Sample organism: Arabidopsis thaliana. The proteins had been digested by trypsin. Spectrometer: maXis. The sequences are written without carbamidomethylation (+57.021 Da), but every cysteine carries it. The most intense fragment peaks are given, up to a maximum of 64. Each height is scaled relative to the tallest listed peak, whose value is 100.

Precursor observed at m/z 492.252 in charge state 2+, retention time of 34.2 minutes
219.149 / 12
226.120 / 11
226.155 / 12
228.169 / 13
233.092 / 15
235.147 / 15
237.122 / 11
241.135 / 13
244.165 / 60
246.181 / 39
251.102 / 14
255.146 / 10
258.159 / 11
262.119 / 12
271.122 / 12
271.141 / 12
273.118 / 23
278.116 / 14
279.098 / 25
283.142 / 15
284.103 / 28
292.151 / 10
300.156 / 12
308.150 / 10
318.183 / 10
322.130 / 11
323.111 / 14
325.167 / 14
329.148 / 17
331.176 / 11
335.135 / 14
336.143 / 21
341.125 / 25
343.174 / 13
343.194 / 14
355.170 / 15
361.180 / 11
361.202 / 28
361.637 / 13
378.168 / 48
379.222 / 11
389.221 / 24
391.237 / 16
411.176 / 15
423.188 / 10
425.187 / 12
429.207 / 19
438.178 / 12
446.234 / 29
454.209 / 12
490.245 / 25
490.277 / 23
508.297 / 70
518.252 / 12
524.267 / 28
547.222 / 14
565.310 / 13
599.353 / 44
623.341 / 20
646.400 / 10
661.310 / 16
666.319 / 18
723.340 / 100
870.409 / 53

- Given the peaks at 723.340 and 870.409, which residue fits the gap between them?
  The step is 147.069; phenylalanine (F) has residue mass 147.068 and matches it.

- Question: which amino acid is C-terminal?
  R, arginine.

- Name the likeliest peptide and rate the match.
  IFGGYGVDR
Match probability: 99%

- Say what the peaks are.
  446.234 (y4), 666.319 (y6), 723.340 (y7), 870.409 (y8), 318.183 (b3), 273.118 (y2-NH3), 429.207 (y4-NH3), 262.119 (int(FGG)), 335.135 (int(GGYG))

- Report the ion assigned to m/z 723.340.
  That peak, m/z 723.340, is y7: the last 7 residues (GGYGVDR), charge 1+.